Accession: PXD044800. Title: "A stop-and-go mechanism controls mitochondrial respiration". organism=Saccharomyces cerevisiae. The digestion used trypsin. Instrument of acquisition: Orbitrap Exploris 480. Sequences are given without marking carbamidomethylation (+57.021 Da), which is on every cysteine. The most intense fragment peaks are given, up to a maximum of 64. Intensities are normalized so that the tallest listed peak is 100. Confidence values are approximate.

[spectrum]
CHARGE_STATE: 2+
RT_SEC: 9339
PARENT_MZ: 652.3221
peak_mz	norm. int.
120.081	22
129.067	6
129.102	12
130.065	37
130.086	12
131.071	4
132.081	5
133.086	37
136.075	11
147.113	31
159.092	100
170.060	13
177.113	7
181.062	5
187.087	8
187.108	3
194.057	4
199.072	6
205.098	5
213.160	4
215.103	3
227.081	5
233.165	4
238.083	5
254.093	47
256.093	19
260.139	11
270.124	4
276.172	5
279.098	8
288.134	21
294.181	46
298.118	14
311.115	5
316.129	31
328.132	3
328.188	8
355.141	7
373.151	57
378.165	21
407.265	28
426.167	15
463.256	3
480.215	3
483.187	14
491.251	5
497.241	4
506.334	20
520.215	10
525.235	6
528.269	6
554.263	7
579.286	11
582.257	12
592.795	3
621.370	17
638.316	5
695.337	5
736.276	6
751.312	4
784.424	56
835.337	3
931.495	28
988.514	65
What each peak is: 147.113 y1 +K, 294.181 y2 +F, 407.265 y3 +L, 506.334 y4 +V, 784.424 y6 +YD, 931.495 y7 +F, 988.514 y8 +G, 316.129 b2 +[+27.9949]-TW, 373.151 b3 +G, 520.215 b4 +F, 129.102 y1-H2O, 130.086 y1-NH3, 276.172 y2-H2O, 579.286 y9-NH3^2+, 298.118 b2-H2O, 355.141 b3-H2O, 288.134 a2, 187.108 int DV-CO, 205.098 int GF, 213.160 int VL, 215.103 int DV, 279.098 int YD, 328.188 int DVL, 378.165 int YDV, 426.167 int FYD, 483.187 int GFYD, 491.251 int YDVL, 525.235 int FYDV, 120.081 imm F, 136.075 imm Y, 159.092 imm W
Leading candidate: [+27.9949]-TWGFYDVLFK
How sure: 0.85
Close rivals: n/a
Modified residues: formylation on the N-terminus; Molecular formula: C66H86N12O16; Error: +0.9 ppm; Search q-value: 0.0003; Observed mass: 1302.630 Da; Order taken from the database: T1-W2, Y5-D6